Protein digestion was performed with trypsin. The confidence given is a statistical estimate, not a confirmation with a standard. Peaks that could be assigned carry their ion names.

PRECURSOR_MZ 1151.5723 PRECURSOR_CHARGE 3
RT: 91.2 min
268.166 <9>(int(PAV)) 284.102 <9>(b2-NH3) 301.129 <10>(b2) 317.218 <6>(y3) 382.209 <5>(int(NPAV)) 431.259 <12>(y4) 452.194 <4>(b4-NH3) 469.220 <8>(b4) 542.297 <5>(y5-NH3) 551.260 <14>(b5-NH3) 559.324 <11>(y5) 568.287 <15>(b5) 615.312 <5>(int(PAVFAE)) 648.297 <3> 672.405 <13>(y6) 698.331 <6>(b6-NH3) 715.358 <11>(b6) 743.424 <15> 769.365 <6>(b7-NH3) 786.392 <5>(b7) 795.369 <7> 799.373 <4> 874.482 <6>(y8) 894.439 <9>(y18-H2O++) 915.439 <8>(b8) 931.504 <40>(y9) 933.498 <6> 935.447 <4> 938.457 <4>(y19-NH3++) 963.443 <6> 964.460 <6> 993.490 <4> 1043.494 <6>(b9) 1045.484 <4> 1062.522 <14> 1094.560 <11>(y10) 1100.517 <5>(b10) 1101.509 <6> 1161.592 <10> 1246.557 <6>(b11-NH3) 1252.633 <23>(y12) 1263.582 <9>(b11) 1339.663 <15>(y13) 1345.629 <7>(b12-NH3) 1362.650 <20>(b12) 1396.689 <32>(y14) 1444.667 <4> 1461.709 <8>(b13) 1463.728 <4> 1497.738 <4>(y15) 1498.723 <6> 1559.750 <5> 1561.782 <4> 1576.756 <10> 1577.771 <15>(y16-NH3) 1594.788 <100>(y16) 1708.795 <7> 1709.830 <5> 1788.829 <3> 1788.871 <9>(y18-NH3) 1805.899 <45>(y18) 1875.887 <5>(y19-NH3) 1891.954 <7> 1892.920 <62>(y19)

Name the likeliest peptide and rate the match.
- WNPAVFAEQGYVVVSPNPTGSTGYGMALQNGIK (high, 99%)